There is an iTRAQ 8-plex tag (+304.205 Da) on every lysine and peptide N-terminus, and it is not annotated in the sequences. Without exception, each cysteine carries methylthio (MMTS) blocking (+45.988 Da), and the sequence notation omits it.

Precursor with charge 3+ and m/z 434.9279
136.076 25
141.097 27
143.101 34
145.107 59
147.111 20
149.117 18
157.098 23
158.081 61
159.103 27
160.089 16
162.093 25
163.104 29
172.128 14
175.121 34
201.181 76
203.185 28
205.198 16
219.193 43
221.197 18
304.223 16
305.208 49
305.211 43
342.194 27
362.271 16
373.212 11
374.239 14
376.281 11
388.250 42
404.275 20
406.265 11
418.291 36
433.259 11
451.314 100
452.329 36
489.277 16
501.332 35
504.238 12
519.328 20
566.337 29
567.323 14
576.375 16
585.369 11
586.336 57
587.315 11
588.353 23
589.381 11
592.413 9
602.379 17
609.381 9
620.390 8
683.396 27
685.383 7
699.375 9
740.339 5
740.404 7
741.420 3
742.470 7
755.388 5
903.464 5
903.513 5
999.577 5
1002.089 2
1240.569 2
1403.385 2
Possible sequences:
1. LTTPPVNTR 98%
Elemental formula: C50[13C]7H99N16[15N]O17; Cleavages seen: 5 of 8; Source protein: Stalled ribosome sensor GCN1 (GCN1, Q92616); Protein positions: 2084-2092; Species: Homo sapiens; Measured neutral mass: 1301.762 Da; Stretches of unproven order: V6-T8
Peak identities: y1 (175.121), cleaved tag (305.211), y6^2+ (342.194), b1 (418.291), y4 (489.277), b2-H2O (501.332), y5 (586.336), b3-H2O (602.379), b3 (620.390), y6 (683.396)

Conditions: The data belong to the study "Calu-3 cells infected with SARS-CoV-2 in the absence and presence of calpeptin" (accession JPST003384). The sample was taken from Homo sapiens. Recorded for this sample: strain: Calu-3; material: cells. The peptides come from proteins digested with trypsin. Acquired on TripleTOF 5600.